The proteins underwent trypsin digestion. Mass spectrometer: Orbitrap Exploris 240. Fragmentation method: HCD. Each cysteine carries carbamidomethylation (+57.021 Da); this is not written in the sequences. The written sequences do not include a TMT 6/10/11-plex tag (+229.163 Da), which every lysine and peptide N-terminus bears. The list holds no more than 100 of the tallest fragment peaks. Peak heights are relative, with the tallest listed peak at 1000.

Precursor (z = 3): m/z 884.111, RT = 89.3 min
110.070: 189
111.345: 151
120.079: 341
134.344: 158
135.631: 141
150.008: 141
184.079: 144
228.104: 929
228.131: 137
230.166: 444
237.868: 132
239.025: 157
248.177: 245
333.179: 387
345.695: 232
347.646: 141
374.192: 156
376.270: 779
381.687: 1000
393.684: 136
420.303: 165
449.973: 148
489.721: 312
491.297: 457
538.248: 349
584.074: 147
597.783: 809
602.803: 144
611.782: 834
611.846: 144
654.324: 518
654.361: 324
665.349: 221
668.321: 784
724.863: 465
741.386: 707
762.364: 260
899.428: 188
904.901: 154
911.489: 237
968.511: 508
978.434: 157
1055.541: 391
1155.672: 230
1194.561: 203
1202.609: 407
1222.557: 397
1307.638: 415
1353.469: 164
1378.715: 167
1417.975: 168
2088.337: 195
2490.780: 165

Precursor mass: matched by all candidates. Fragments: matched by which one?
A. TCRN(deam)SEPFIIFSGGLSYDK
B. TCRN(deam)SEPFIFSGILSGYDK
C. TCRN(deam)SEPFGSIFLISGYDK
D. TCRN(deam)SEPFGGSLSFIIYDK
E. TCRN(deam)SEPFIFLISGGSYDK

Answer A: TCRN(deam)SEPFIIFSGGLSYDK. Count the b and y ions that match: 17 for A, 12 for B, 11 for C, 10 for D and 13 for E.

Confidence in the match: 98%
Annotated peaks:
* 120.08 = F immonium
* 228.13 = internal GGL
* 230.17 = cleaved tag
* 376.27 = y1
* 381.69 = b4^2
* 489.72 = b6^2
* 491.30 = y2
* 538.25 = b7^2
* 611.78 = b8^2
* 654.36 = y3
* 668.32 = b9^2
* 724.86 = b10^2
* 741.39 = y4
* 762.36 = b4
* 911.49 = y6
* 968.51 = y7
* 978.43 = b6
* 1055.54 = y8
* 1194.56 = a8
* 1202.61 = y9
* 1222.56 = b8